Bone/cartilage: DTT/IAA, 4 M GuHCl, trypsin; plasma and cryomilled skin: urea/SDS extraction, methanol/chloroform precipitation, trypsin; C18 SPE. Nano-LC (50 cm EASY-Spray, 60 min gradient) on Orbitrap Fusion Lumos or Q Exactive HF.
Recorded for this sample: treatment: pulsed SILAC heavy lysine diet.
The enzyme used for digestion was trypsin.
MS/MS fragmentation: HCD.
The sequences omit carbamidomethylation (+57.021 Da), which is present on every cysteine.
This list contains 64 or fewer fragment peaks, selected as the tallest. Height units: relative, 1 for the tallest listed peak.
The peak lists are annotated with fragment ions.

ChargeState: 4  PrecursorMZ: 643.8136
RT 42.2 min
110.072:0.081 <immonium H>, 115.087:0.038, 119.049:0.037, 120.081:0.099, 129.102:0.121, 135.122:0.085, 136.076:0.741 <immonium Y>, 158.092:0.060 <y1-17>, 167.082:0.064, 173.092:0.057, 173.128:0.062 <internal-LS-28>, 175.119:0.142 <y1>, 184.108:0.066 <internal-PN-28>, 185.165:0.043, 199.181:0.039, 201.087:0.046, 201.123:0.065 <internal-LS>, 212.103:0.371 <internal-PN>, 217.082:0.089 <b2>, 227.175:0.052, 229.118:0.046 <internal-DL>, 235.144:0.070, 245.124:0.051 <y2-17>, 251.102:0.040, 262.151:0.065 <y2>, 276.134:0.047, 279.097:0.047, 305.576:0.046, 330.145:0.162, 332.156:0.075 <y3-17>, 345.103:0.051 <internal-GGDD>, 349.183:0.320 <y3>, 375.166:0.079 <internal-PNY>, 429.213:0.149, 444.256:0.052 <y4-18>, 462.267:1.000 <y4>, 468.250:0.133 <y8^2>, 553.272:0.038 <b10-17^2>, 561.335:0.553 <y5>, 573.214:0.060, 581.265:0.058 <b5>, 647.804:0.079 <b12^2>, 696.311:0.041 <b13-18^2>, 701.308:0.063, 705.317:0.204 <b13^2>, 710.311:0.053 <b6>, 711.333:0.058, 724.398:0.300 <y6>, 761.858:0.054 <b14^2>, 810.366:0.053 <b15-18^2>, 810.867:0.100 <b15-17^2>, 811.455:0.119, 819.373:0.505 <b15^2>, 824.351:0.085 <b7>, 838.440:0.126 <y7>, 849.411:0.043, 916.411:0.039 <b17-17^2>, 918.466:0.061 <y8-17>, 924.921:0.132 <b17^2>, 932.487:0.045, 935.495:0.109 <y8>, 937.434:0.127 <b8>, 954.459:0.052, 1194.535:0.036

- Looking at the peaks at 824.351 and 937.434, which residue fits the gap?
  gap=113.083; residue=leucine or isoleucine (L/I); residue mass=113.084

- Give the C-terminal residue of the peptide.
  It is arginine (R).

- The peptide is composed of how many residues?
  A total of 23 residues.

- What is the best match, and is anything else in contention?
  TDLNHENLKGGDDLDPNYVLSSR
Est. probability: 99%
Competing matches: n/a

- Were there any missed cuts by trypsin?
  Uncut after K9; total 1.

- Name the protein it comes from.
  Creatine kinase M-type (Ckm, P07310), residues 108 to 130.